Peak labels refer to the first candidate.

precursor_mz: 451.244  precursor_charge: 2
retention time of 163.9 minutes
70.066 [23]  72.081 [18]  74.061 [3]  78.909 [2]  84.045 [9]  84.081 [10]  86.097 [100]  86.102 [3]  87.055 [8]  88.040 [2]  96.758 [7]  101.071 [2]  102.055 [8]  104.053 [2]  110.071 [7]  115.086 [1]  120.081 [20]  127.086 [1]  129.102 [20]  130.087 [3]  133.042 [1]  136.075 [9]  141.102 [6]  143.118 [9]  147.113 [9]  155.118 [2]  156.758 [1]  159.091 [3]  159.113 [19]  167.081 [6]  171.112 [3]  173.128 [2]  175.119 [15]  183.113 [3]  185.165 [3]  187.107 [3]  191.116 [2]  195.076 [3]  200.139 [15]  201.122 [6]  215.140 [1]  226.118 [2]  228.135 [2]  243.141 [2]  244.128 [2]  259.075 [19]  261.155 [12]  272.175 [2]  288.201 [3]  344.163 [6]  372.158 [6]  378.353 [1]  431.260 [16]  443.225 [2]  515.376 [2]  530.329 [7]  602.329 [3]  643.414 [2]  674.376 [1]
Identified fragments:
* 147.113 = y1
* 261.155 = y2
* 431.260 = y4
* 530.329 = y5
* 643.414 = y6
* 259.075 = b2
* 372.158 = b3
* 129.102 = y1-H2O
* 130.087 = y1-NH3
* 244.128 = y2-NH3
* 195.076 = b2-CH4SO
* 84.045 = a1
* 344.163 = a3
* 143.118 = int GI-CO
* 171.112 = int GI
* 200.139 = int IN-CO
* 228.135 = int IN
* 72.081 = imm. V
* 84.081 = imm. K-NH3
* 86.097 = imm. L/I
* 87.055 = imm. N
* 101.071 = imm. Q
* 104.053 = imm. M
Candidates, best first:
- [Gln->pyro-Glu]-QM[Oxidation]IVGINK - high
Mods: cyclisation to pyroglutamate on the N-terminus and oxidation on M2
Chemical formula: C39H68N10O12S
Calculated monoisotopic mass: 900.4739 Da
Cleavages seen: 5 of 7
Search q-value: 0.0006
Neutral mass: 900.473 Da
Residues whose order the peaks leave open: Q1-M2, G5-I6

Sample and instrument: Sample: Trichoplax sp. H2. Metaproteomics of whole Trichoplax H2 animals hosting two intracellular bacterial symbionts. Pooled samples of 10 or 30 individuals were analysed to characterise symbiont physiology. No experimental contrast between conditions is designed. The proteins were cleaved with trypsin. Spectra were acquired by HCD fragmentation; the instrument was Q Exactive.